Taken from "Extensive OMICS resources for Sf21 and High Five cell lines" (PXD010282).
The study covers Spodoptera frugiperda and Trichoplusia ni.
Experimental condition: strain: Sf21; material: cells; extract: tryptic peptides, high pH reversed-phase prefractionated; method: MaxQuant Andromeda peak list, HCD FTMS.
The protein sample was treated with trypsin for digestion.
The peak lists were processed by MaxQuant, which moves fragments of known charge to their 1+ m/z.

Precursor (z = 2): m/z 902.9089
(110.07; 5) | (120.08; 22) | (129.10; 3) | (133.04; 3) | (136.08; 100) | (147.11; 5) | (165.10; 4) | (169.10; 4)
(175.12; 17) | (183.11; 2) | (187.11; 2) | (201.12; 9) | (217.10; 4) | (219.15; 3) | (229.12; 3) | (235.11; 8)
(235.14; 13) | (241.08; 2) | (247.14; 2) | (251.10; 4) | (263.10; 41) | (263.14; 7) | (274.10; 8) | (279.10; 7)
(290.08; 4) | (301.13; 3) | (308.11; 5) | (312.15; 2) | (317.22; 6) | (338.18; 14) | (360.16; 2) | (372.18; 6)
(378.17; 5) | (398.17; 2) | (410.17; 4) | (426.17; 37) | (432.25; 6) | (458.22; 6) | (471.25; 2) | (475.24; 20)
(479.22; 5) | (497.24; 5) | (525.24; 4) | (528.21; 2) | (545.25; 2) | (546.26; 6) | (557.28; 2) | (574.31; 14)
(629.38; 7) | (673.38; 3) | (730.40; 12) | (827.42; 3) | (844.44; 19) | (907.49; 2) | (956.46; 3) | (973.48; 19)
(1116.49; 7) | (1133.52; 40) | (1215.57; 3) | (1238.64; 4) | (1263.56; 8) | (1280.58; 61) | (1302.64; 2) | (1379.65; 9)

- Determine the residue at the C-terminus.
  R, that is, arginine.

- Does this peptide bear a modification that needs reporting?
  Yes. On the peptide: carbamidomethylation on C6.

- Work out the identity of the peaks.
  175.12  y1 +R
338.18  y2 +Y
475.24  y3 +H
574.31  y4 +V
673.38  y5 +V
730.40  y6 +G
844.44  y7 +N
973.48  y8 +E
1133.52  y9 +C[+57.0215]
1280.58  y10 +F
1379.65  y11 +V
263.10  b2 +FD
426.17  b3 +Y
525.24  b4 +V
458.22  y3-NH3
557.28  y4-NH3
827.42  y7-NH3
956.46  y8-NH3
1116.49  y9-NH3
1263.56  y10-NH3
235.11  a2
398.17  a3
497.24  a4
219.15  int. VF-CO
235.14  int. YV-CO
247.14  int. VF
251.10  int. DY-CO
263.14  int. YV
279.10  int. DY
290.08  int. C[+57.0215]E
301.13  int. HY
308.11  int. FC[+57.0215]
378.17  int. DYV
110.07  imm(H)
120.08  imm(F)
133.04  imm(C(cam))
136.08  imm(Y)

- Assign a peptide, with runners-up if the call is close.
  FDYVFC[+57.0215]ENGVVHYR (99%)

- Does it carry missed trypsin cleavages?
  No missed cleavages.

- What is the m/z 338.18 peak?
  The peak at m/z 338.18 belongs to y2, i.e. the last 2 residues (YR), charge 1+.

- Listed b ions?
  b2, b3 and b4.

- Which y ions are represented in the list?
  y1, y2, y3, y4, y5, y6, y7, y8, y9, y10 and y11.